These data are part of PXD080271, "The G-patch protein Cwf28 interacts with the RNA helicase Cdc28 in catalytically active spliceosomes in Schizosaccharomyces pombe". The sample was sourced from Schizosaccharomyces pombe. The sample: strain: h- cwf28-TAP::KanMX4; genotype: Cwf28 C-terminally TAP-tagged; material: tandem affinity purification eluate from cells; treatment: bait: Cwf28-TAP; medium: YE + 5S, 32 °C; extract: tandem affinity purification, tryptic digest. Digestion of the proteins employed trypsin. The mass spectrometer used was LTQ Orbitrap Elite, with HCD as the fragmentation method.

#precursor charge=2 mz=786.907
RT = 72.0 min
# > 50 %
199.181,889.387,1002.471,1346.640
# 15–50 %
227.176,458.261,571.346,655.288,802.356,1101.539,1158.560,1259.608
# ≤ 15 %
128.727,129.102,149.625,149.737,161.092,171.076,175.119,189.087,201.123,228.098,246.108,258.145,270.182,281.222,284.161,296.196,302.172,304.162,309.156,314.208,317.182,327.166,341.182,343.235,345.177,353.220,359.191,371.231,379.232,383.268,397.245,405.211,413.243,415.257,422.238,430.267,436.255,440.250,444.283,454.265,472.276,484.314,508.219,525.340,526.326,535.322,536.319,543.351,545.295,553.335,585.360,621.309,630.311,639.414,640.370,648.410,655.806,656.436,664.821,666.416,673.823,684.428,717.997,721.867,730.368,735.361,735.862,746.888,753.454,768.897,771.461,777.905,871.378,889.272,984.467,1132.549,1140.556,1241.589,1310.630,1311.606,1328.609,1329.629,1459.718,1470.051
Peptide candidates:
#1 LLSTGVLSFFCTER, 0.99
Mods: none; Bonds covered: 13 of 13; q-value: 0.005; Organism: Schizosaccharomyces pombe; Measured neutral mass: 1571.799 Da
Matched peaks: 175.119 is y1 | 304.162 is y2 | 405.211 is y3 | 508.219 is y4 | 655.288 is y5 | 802.356 is y6 | 889.387 is y7 | 1002.471 is y8 | 1101.539 is y9 | 1158.560 is y10 | 1259.608 is y11 | 630.311 is y11^2 | 1346.640 is y12 | 673.823 is y12^2 | 1459.718 is y13 | 730.368 is y13^2 | 227.176 is b2 | 314.208 is b3 | 415.257 is b4 | 472.276 is b5 | 571.346 is b6 | 684.428 is b7 | 771.461 is b8 | 871.378 is y7-18 | 984.467 is y8-18 | 1140.556 is y10-18 | 1241.589 is y11-18 | 621.309 is y11-18^2 | 664.821 is y12-18^2 | 296.196 is b3-18 | 397.245 is b4-18 | 454.265 is b5-18 | 553.335 is b6-18 | 666.416 is b7-18 | 753.454 is b8-18 | 199.181 is a2 | 444.283 is a5 | 543.351 is a6 | 656.436 is a7 | 777.905 is prec-18^2 | 161.092 is internal-ST-28 | 171.076 is internal-ST-18 | 189.087 is internal-ST | 201.123 is internal-LS | 228.098 is internal-STG-18 | 246.108 is internal-STG | 258.145 is internal-TGV | 270.182 is internal-GVL | 284.161 is internal-LST-18 | 302.172 is internal-LST | 345.177 is internal-STGV | 359.191 is internal-LSTG | 371.231 is internal-TGVL